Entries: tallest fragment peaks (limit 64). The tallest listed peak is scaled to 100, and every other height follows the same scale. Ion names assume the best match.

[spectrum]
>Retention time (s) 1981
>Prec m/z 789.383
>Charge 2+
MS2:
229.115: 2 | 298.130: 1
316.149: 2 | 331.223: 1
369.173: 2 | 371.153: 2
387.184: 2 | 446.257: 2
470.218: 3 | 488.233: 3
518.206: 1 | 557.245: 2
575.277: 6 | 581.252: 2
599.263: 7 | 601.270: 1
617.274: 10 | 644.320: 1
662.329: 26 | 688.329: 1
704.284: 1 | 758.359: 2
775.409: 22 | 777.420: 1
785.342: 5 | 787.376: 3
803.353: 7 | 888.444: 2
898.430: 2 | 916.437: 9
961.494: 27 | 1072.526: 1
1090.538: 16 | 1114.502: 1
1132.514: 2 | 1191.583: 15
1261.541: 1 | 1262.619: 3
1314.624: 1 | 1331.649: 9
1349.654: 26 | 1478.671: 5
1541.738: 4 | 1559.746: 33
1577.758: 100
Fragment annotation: 446.26 -> y4, 662.33 -> y6, 775.41 -> y7, 961.49 -> y8, 1090.54 -> y9, 1191.58 -> y10, 1262.62 -> y11, 1349.65 -> y12, 229.12 -> b2, 316.15 -> b3, 387.18 -> b4, 488.23 -> b5, 617.27 -> b6, 803.35 -> b7, 916.44 -> b8, 1132.51 -> b10, 644.32 -> y6-H2O, 1072.53 -> y9-H2O, 1331.65 -> y12-H2O, 369.17 -> b4-H2O, 470.22 -> b5-H2O, 599.26 -> b6-H2O, 785.34 -> b7-H2O, 898.43 -> b8-H2O, 1114.50 -> b10-H2O, 888.44 -> a8, 1577.76 -> p
Ranked matches:
  VESATEWISEDLAK (near certain)
Molecular formula: C69H108N16O26; Monoisotopic mass: 1576.7621 Da; Explained intensity: 82%; Cleavages seen: 8 of 13; Species: Periconia digitata; Precursor neutral mass: 1576.751 Da; Stretches of unproven order: V1-E2, S9-E10, D11-K14

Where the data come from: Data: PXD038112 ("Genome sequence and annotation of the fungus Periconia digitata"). The sample originates from Periconia digitata. Experimental condition: strain: Y3 (CNCM I-4278); material: mycelium. The digestion used trypsin. Mass spectrometer used: timsTOF Pro.